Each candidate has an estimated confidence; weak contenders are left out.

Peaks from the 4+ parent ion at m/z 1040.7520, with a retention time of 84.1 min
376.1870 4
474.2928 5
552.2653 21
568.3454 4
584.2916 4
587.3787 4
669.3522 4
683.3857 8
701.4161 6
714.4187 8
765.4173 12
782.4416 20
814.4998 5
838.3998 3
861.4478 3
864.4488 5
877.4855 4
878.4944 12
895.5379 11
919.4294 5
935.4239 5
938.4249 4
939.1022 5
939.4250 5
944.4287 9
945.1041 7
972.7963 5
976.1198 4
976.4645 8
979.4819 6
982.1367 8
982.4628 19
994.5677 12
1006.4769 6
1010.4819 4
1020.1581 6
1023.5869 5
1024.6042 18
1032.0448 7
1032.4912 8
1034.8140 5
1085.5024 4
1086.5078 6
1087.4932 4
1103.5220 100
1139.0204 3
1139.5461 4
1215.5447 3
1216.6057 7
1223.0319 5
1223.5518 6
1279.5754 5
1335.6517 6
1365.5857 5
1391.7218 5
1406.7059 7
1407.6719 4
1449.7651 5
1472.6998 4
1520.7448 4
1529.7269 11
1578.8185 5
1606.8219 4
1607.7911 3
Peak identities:
mz,ion
584.2916,y5
919.4294,y8 +STF
1006.4769,y9 +S
1103.5220,y10 +P
552.2653,y10^2+
1216.6057,y11 +I
1087.4932,b9
1365.5857,b11 +YD
1139.0204,b18^2+
944.4287,b24^3+
1472.6998,b25^2+ +L
982.1367,b25^3+
1085.5024,y10-18
1086.5078,y10-17
1520.7448,b26-17^2+
982.4628,b25^3+ iso1
Peptide candidates:
- KYGVFFDDDYDYLQHLKEPSGPSELIPSSTFSAHNR 90%
Mods: none; Chemical formula: C189H271N47O60; Calculated mass: 4158.9599 Da; Explained intensity: 41%; Backbone bonds with an ion: 9 of 35

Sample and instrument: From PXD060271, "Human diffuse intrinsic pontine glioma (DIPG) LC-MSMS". The biological material was derived from Homo sapiens. Digestion protease: trypsin. The instrument in this experiment was Q Exactive HF; ions were fragmented by HCD.